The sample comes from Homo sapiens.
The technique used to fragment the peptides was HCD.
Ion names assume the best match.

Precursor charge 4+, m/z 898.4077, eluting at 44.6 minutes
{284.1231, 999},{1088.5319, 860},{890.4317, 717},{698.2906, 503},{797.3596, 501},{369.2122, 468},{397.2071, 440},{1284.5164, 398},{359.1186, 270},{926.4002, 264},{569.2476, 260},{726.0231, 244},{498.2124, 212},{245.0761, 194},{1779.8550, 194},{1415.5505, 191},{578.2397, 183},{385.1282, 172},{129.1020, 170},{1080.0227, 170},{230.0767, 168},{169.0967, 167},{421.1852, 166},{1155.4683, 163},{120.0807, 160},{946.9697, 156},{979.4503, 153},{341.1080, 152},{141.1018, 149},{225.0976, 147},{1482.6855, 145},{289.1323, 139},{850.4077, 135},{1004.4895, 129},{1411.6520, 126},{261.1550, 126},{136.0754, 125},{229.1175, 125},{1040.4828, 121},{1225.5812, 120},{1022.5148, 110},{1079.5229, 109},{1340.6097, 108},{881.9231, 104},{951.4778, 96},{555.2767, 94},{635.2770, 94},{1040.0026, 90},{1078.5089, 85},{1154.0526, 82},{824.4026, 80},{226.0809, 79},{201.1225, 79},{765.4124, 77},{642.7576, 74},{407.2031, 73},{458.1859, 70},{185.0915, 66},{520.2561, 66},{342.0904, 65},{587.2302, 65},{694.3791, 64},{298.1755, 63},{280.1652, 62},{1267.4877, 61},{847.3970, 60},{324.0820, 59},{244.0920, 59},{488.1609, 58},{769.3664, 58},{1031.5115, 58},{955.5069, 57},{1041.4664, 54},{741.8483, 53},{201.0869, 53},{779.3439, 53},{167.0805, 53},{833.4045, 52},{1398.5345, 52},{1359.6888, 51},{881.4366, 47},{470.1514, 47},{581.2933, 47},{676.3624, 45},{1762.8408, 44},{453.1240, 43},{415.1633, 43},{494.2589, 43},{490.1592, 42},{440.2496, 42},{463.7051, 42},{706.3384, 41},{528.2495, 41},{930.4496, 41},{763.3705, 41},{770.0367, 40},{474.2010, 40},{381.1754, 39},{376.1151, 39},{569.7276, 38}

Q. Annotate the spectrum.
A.
- y2, 261.1550
- y3, 421.1852
- y4, 520.2561
- y5, 635.2770
- y6, 763.3705
- y7, 850.4077
- y8, 979.4503
- y9, 1078.5089
- y10, 1225.5812
- y11, 1340.6097
- y12, 1411.6520
- y13, 1482.6855
- y13++, 741.8483
- y16, 1779.8550
- y16++, 890.4317
- y17++, 946.9697
- y18++, 1004.4895
- y19++, 1040.0026
- y20++, 1088.5319
- y20+++, 726.0231
- y21++, 1154.0526
- b2, 225.0976
- b3, 385.1282
- b4, 498.2124
- b5, 569.2476
- b6, 698.2906
- b7, 797.3596
- b8, 926.4002
- b8++, 463.7051
- b10, 1155.4683
- b10++, 578.2397
- b11, 1284.5164
- b11++, 642.7576
- b12, 1415.5505
- y16-NH3, 1762.8408
- y16-NH3++, 881.9231
- y20-H2O++, 1079.5229
- y20-NH3++, 1080.0227
- b7-H2O, 779.3439
- b10-NH3++, 569.7276
- b11-NH3, 1267.4877
- b12-NH3, 1398.5345
- a7, 769.3664
- PA-CO internal, 141.1018
- PS-H2O internal, 167.0805
- PA internal, 169.0967
- PS internal, 185.0915
- AE internal, 201.0869
- SL internal, 201.1225
- EN-H2O internal, 226.0809
- EV internal, 229.1175
- ND internal, 230.0767
- EN internal, 244.0920
- DE internal, 245.0761
- LPS-H2O internal, 280.1652
- PAD internal, 284.1231
- C(cam)K internal, 289.1323
- LPS internal, 298.1755
- END-H2O internal, 341.1080
- END internal, 359.1186
- PSLA internal, 369.2122
- DEM internal, 376.1151
- PADL internal, 397.2071
- MPAD internal, 415.1633
- PSLAA internal, 440.2496
- VEND internal, 458.1859
- C(cam)IAE internal, 474.2010
- ENDE internal, 488.1609
- NDEM internal, 490.1592
- PADLP internal, 494.2589
- PSLAAD internal, 555.2767
- PADLPS internal, 581.2933
- imm F, 120.0807

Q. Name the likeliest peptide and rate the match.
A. SHC(cam)IAEVENDEMPADLPSLAADFVESKDVC(cam)KN
Reliability: confident
Other contenders: n/a

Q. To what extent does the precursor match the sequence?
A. Error +0.2 ppm vs. calculated m/z 898.4076.

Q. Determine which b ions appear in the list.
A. b2, b3, b4, b5, b6, b7, b8, b10, b11 and b12.

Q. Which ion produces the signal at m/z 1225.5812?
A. What appears at m/z 1225.5812 is y10, namely the last 10 residues (FVESKDVCKN), charge 1+.

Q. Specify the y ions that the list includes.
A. y2, y3, y4, y5, y6, y7, y8, y9, y10, y11, y12, y13, y16, y17, y18, y19, y20 and y21.